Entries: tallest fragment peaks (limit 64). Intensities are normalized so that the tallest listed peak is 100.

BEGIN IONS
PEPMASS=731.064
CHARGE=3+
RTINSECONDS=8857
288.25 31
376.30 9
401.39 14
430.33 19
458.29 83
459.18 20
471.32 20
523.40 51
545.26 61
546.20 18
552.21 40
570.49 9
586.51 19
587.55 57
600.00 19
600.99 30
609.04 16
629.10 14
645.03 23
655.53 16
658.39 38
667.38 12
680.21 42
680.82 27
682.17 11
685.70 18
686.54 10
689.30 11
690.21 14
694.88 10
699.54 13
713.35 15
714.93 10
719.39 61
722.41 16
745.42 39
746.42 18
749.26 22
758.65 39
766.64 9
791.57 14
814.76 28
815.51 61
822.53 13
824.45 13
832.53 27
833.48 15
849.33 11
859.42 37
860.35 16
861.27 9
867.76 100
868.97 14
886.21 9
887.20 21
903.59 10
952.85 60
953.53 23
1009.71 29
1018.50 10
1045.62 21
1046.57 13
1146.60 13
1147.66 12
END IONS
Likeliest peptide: [TMT6plex]-SAVVC[Carbamidomethyl]LWGADASSLSGIIR (0.99)
Calculated monoisotopic mass: 2190.1670 Da | Matched intensity: 50% | Bond coverage: 11 of 18 | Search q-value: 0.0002 | Source protein: Choice-of-anchor D domain (PAPYR_5643, A0ABQ8UIP6) | Location: 2581-2599 | Species: Paratrimastix pyriformis | Residues the ladder does not order: S1-V4, C5-L6, G8-A9, L14-S15, I18-R19
Fragment assignments: 288.25 (y2); 401.39 (y3); 458.29 (y4); 658.39 (y6); 745.42 (y7); 832.53 (y8); 903.59 (y9); 1018.50 (y10); 1146.60 (y12); 586.51 (b4); 859.42 (b6); 1045.62 (b7); 587.55 (b9++); 645.03 (b10++); 680.21 (b11++); 867.76 (b15++); 952.85 (b17++); 758.65 (b13-H2O++); 545.26 (y5 or y11++); 459.18 (y4 13C); 833.48 (y8 13C); 860.35 (b6 13C); 1046.57 (b7 13C); 1147.66 (y12 13C)

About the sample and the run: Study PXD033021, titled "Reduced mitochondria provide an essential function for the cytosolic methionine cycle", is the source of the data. The sample analysed here came from Paratrimastix pyriformis. Sample details: material: cells; tmt channels: differential centrifugation subcellular fractions (LOPIT). The peptides come from proteins digested with trypsin. Fragmentation: CID; instrument: Orbitrap Fusion. Fragments were measured at unit resolution, so match them within 0.5 m/z.